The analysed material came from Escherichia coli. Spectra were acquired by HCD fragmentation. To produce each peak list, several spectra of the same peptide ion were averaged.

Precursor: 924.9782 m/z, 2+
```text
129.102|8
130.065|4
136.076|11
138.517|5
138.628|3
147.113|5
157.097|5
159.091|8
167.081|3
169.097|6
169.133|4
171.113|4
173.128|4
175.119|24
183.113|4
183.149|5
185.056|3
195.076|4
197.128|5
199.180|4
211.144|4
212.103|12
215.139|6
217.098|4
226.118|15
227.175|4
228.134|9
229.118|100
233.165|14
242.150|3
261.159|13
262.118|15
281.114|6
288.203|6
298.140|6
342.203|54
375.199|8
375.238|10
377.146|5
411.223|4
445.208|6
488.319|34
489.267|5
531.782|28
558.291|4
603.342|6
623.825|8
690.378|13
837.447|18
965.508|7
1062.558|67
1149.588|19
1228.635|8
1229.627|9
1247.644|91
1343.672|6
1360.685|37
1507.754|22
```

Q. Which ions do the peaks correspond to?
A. y1 = 175.119; internal II-CO = 199.180; internal NP = 212.103; internal PQ = 226.118; internal II = 227.175; b2 = 229.118; internal IF-CO = 233.165; internal IF = 261.159; internal FN = 262.118; y2 = 288.203; b3 = 342.203; internal IFN = 375.199; y3 = 375.238; y4 = 488.319; b4 = 489.267; y9 2+ = 531.782; y5 = 603.342; y11 2+ = 623.825; y6 = 690.378; y7 = 837.447; y8 = 965.508; y9 = 1062.558; y10 = 1149.588; y12 = 1360.685; y13 = 1507.754

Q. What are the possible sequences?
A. DIIFNPSPQFSDISLR
Assignment confidence: 0.99
Alternatives: none

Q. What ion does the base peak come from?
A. At m/z 229.118 the ion is b2, which denotes the first 2 residues (DI), charge 1+.

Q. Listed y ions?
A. y1, y2, y3, y4, y5, y6, y7, y8, y9, y10, y11, y12 and y13.

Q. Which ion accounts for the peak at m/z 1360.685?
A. m/z: 1360.685 | Ion: y12 | Description: the last 12 residues (NPSPQFSDISLR), charge 1+